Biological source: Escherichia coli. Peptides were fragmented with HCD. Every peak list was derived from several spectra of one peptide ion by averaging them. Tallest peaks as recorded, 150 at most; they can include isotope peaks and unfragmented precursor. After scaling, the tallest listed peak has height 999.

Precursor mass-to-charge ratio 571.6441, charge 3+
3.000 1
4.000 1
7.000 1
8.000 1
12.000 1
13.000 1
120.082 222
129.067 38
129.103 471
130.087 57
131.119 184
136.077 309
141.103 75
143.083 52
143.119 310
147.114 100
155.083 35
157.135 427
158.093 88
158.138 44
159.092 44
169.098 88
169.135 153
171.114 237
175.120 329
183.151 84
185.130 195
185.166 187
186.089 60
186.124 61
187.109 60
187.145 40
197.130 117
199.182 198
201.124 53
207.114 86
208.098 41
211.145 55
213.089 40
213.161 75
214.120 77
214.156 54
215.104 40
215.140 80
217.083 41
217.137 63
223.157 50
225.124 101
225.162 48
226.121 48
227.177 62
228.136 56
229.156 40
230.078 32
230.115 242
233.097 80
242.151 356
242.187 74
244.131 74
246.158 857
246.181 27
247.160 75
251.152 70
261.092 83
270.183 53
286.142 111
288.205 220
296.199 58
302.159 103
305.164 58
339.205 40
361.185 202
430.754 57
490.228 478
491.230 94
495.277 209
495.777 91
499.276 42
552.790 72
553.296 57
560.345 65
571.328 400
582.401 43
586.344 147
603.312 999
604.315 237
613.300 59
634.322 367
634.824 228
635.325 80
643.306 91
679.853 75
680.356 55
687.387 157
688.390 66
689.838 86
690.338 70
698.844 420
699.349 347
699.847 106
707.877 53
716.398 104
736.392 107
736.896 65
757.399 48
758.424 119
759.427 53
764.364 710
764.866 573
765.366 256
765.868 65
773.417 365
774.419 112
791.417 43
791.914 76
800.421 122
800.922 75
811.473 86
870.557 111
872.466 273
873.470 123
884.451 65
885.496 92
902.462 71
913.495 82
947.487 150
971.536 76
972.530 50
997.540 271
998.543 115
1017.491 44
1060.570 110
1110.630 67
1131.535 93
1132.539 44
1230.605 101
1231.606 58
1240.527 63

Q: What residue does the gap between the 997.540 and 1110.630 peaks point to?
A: Subtraction gives 113.090, which matches the residue mass of leucine or isoleucine (L/I) (113.084).

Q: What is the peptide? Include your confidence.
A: LQIKVNDEGIIEDAR
ID confidence: 99%

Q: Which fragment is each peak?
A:
175.12 → y1+
246.16 → y2+
361.19 → y3+
490.23 → y4+
603.31 → y5+
302.16 → y5++
716.40 → y6+
773.42 → y7+
902.46 → y8+
1017.49 → y9+
1131.54 → y10+
1230.61 → y11+
679.85 → y12++
736.39 → y13++
800.42 → y14++
242.15 → b2+
582.40 → b5+
811.47 → b7+
997.54 → b9+
499.28 → b9++
1110.63 → b10+
158.09 → y1-NH3+
884.45 → y8-H2O+
791.42 → y14-H2O++
791.91 → y14-NH3++
225.12 → b2-NH3+
214.16 → a2+
247.16 → y2+ 13C
491.23 → y4+ 13C
604.32 → y5+ 13C
680.36 → y12++ 13C
736.90 → y13++ 13C
774.42 → y7+ 13C
800.92 → y14++ 13C
998.54 → b9+ 13C
1132.54 → y10+ 13C
1231.61 → y11+ 13C

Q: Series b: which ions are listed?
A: b2, b5, b7, b9 and b10.

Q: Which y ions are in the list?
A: y1, y2, y3, y4, y5, y6, y7, y8, y9, y10, y11, y12, y13 and y14.